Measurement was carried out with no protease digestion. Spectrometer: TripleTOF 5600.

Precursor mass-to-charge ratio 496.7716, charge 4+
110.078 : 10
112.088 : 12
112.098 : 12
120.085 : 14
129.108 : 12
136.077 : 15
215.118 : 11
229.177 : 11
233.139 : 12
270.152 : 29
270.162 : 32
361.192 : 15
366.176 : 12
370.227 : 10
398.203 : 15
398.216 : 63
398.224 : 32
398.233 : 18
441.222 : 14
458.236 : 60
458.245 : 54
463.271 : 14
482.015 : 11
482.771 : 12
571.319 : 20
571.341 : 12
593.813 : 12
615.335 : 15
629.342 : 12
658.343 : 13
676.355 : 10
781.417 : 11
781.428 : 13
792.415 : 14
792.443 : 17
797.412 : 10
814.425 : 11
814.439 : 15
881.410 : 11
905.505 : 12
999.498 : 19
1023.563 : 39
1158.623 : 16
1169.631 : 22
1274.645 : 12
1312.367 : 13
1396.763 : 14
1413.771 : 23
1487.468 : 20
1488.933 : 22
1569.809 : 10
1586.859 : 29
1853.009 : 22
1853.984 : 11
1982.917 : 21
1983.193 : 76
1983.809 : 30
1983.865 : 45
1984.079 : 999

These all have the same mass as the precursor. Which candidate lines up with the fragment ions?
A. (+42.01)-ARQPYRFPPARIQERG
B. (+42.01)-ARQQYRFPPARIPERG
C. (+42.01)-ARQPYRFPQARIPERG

Option C: (+42.01)-ARQPYRFPQARIPERG. How many b and y ions does each candidate match? 7 for A, 9 for B and 12 for C.

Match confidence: 0.99
Explained peaks: {"361.192": "y(3)", "458.236": "y(4)", "571.319": "y(5)", "1023.563": "y(9)", "1586.859": "y(13)", "270.152": "b(2)", "398.216": "b(3)", "658.343": "b(5)", "814.425": "b(6)", "593.813": "b(9)²⁺", "629.342": "b(10)²⁺", "1413.771": "b(11)", "215.118": "y(2)-NH3", "441.222": "y(4)-NH3", "781.428": "y(7)-NH3", "1569.809": "y(13)-NH3", "1853.009": "y(15)-H2O", "1853.984": "y(15)-NH3", "797.412": "b(6)-NH3", "1169.631": "b(9)-NH3", "1396.763": "b(11)-NH3", "370.227": "a(3)", "1984.079": "prec", "112.088": "imm(R-NH3)", "136.077": "imm(Y)"}